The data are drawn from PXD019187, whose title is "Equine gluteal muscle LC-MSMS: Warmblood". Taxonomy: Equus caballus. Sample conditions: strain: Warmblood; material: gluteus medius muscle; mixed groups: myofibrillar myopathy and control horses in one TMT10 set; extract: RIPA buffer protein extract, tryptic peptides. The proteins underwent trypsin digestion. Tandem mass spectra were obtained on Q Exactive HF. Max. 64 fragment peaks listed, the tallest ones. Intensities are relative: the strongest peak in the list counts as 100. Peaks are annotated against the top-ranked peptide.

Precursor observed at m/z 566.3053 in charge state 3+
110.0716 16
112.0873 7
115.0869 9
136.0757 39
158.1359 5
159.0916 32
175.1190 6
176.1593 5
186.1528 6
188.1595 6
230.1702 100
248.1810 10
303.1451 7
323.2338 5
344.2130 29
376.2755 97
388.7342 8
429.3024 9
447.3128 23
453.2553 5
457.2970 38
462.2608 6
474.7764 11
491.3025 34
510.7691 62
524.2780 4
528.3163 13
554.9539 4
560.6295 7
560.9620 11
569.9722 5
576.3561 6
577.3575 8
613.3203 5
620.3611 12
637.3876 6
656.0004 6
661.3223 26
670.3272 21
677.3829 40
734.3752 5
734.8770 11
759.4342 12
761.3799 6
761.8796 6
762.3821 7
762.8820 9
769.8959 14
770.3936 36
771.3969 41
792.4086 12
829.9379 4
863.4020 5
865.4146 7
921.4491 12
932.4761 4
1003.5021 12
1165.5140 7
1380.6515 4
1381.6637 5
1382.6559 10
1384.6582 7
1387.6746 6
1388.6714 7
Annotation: 376.28 y1+ +K[TMT6plex]; 491.30 y2+ +D; 677.38 y3+ +W; 792.41 y4+ +D; 921.45 y5+ +E; 344.21 b1+ +[TMT6plex]-N; 457.30 b2+ +I; 620.36 b3+ +Y; 388.73 b4++ +R; 453.26 b5++ +E; 510.77 b6++ +D; 661.32 b8++ +WD; 759.43 b4-NH3+; 1003.50 b6-NH3+; 429.30 a2+; 560.63 p-NH3+++; 112.09 imm. R-NH3; 136.08 imm. Y; 159.09 imm. W; 230.17 cleaved tag; 560.96 p-NH3+++ 13C
Top hit: [TMT6plex]-NIYREDWDK[TMT6plex] (0.99)
Chemical formula: C71[13C]8H119N17[15N]2O22
Calculated mass: 1695.8986 Da
Explained intensity: 60%
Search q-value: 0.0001
Protein match: Nebulin (NEB, F6U1P4)
Protein positions: 4696-4704